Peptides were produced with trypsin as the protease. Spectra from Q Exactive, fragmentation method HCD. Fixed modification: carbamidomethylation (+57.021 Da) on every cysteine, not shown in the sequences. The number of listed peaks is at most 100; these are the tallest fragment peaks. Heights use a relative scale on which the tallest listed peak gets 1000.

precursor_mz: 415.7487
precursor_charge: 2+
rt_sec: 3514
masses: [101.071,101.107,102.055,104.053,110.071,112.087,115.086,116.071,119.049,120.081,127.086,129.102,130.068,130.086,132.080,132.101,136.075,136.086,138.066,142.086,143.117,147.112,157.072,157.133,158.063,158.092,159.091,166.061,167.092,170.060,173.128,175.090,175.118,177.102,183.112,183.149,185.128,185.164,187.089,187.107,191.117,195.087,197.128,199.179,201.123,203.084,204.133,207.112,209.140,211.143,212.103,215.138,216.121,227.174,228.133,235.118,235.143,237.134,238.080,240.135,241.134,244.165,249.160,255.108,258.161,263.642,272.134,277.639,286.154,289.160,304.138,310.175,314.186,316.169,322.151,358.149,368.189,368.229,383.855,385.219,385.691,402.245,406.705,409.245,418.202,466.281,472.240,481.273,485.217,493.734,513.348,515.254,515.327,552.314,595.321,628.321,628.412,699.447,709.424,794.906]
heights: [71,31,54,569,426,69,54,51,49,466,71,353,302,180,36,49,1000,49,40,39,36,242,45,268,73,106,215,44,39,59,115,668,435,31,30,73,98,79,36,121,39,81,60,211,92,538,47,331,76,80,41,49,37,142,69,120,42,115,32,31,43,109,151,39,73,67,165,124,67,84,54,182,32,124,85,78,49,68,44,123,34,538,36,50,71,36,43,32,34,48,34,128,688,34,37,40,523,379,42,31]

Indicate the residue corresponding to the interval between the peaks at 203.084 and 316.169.
The two peaks differ by 113.085; this matches leucine or isoleucine (L/I), residue mass 113.084.

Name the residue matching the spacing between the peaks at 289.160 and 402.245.
A gap of 113.085 fits leucine or isoleucine (L/I), residue mass 113.084.

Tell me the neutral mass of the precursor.
The value is 829.483 Da, the product of (m/z − 1.00728) and 2.

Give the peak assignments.
y1 +R at 175.118; y2 +N at 289.160; y3 +L at 402.245; y4 +I at 515.327; y5 +I at 628.412; y6 +A at 699.447; b2 +MA at 203.084; b3 +I at 316.169; y1-NH3 at 158.092; y2-NH3 at 272.134; y3-NH3 at 385.219; a2 at 175.090; Imm-M at 104.053; Imm-R-NH3 at 112.087

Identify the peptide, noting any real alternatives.
MAIILNR
Chance of being right: 99%
Other contenders: none